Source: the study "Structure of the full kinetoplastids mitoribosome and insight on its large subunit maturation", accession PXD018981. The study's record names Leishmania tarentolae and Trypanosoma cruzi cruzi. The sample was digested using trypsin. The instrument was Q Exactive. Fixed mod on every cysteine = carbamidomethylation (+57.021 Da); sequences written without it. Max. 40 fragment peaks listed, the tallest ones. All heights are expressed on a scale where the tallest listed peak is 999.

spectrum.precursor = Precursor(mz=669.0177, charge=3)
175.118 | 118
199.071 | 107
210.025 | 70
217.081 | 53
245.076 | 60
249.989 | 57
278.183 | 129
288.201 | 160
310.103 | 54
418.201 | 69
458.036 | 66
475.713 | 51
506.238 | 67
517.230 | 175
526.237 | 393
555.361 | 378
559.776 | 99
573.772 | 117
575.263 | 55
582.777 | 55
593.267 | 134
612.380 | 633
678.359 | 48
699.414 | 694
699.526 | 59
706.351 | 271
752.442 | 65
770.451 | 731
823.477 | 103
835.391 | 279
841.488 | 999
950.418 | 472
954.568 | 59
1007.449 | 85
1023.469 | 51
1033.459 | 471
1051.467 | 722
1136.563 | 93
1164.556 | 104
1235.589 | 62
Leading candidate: RYGESLEDTIAASGPAVLR (confidence 99%)
PTMs: none; Calculated monoisotopic mass: 2004.0276 Da; Mass error: +1.8 ppm; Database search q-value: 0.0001; Residues whose order the peaks leave open: R1-E4, P15-V17
Ions assigned: 175.118 -> y1; 199.071 -> int. ES-H2O; 217.081 -> int. ES; 245.076 -> int. ED; 278.183 -> y5^2+; 288.201 -> y2; 418.201 -> b7^2+; 475.713 -> b8^2+; 506.238 -> b4; 517.230 -> b9-H2O^2+; 526.237 -> b9^2+; 555.361 -> y5; 573.772 -> b10-H2O^2+; 575.263 -> b5-H2O; 582.777 -> b10^2+; 593.267 -> b5; 612.380 -> y6; 678.359 -> a6; 699.414 -> y7; 706.351 -> b6; 752.442 -> y8-H2O; 770.451 -> y8; 823.477 -> y9-H2O; 835.391 -> b7; 841.488 -> y9; 950.418 -> b8; 954.568 -> y10; 1023.469 -> a9; 1033.459 -> b9-H2O; 1051.467 -> b9; 1136.563 -> a10; 1164.556 -> b10; 1235.589 -> b11